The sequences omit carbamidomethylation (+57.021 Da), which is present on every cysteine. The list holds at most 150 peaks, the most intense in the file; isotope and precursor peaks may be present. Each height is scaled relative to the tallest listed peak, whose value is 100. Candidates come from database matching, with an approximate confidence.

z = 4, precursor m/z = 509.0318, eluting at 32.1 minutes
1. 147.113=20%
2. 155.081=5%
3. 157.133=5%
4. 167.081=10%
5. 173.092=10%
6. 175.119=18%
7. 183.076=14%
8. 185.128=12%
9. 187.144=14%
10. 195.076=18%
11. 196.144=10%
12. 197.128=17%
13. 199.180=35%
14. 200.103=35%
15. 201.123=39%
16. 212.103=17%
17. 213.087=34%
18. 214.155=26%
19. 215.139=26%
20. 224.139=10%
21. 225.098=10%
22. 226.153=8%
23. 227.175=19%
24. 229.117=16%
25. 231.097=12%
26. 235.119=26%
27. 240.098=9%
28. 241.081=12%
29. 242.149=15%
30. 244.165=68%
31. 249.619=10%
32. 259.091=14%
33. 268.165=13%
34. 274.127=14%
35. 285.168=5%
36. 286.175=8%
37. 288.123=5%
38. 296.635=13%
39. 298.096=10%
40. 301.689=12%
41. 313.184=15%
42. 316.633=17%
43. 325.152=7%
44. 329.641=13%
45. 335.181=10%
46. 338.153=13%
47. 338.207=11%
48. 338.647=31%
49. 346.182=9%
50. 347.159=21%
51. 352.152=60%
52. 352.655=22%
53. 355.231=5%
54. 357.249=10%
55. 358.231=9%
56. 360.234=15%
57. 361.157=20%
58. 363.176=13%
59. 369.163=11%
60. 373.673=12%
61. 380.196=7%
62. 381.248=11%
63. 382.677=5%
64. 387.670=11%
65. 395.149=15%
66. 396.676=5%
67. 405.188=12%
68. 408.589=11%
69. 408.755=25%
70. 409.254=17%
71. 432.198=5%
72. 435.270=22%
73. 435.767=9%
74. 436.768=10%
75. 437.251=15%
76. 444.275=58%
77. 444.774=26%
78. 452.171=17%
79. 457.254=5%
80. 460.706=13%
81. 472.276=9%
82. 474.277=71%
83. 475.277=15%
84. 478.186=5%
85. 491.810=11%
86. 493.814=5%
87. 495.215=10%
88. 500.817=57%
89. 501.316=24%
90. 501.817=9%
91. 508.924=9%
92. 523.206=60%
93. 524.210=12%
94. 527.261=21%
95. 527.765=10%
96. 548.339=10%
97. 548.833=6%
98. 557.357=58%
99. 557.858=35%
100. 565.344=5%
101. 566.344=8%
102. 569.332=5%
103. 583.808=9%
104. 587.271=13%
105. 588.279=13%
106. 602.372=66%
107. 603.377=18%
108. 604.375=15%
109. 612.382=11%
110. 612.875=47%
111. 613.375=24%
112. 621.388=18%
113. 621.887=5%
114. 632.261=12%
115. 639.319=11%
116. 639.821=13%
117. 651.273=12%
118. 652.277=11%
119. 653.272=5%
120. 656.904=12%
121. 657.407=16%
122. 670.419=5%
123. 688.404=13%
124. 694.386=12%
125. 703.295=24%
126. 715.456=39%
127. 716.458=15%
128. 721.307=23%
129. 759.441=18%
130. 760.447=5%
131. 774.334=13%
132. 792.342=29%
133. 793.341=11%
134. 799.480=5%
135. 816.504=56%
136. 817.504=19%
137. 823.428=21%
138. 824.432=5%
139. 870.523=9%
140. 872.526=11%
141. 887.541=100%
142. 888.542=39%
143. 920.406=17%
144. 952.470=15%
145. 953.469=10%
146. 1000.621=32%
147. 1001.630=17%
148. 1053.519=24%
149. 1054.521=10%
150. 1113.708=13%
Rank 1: AGPHCPTAQLIATLKNGRK
Match confidence: near certain
Modifications: only the fixed ones; Calculated monoisotopic mass: 2032.1000 Da; Bond coverage: 13 of 18
Fragment assignments: y1 (147.113); internal GP (155.081); internal IA-CO (157.133); internal TA (173.092); internal IA (185.128); internal TL-CO (187.144); internal TL-H2O (197.128); internal LI-CO (199.180); internal AQ (200.103); internal QL-CO (214.155); internal TL (215.139); internal LI (227.175); internal PH (235.119); internal QL (242.149); internal IAT-H2O (268.165); internal IAT (286.175); internal HC (298.096); y5(2+) (301.689); internal AQL (313.184); a4 (335.181); b7-H2O(2+) (352.152); b7-H2O(2+)+i (352.655); internal QLI (355.231); y6(2+) (358.231); y3 (360.234); b7(2+) (361.157); b4 (363.176); b8-H2O(2+) (387.670); internal PHC (395.149); b8(2+) (396.676); y7(2+) (408.755); y7(2+)+i (409.254); y8-H2O(2+) (435.270); y8-H2O(2+)+i (435.767); y8(2+) (444.275); y8(2+)+i (444.774); internal GPHC (452.171); y4-NH3 (457.254); b9(2+) (460.706); y4 (474.277); y4+i (475.277); y9-H2O(2+) (491.810); a5 (495.215); y9(2+) (500.817); y9(2+)+i (501.316); y9(2+)+2i (501.817); b5 (523.206); b5+i (524.210); y10(2+) (557.357); y10(2+)+i (557.858); y5 (602.372); y5+i (603.377); y11-H2O(2+) (612.382); y11-NH3(2+) (612.875); y11-NH3(2+)+i (613.375); y11(2+) (621.388); y11(2+)+i (621.887); y12(2+) (656.904); y12(2+)+i (657.407); b7-H2O (703.295); y6 (715.456); y6+i (716.458); b7 (721.307); b8-H2O (774.334); b8 (792.342); b8+i (793.341); y7-NH3 (799.480); y7 (816.504); y7+i (817.504); y8 (887.541); y8+i (888.542); b9 (920.406); y9 (1000.621); y9+i (1001.630); y10 (1113.708)

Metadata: Sample organism: Homo sapiens. Sample conditions: clinical group: rheumatoid arthritis; material: CD4+ T cells; method: LC-MS/MS Q Exactive. The protease here was trypsin. Acquired with HCD fragmentation.